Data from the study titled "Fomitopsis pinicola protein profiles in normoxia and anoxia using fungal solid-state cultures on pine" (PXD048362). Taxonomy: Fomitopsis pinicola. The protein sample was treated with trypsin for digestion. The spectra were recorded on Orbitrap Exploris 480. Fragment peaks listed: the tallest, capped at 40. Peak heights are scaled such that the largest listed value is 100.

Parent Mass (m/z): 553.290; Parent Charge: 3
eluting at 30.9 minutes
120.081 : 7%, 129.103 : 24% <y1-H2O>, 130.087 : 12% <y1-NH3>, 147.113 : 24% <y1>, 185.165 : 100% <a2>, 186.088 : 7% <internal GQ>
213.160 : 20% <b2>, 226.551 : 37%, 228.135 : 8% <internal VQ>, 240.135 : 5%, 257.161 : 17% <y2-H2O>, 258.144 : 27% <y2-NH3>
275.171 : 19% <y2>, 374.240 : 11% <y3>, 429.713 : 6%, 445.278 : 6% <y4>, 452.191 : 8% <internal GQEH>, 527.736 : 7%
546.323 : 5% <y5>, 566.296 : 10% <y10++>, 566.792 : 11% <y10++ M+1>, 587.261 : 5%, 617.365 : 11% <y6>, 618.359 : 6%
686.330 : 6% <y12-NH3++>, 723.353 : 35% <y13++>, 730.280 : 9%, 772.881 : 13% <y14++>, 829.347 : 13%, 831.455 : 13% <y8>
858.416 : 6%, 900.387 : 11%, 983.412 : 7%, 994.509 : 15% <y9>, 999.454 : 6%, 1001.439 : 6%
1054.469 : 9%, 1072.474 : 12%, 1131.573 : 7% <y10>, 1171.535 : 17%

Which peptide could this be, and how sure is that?
IVGQEHYDVATAVQK - 99%

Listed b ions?
b2.

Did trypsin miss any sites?
Missed sites: 0.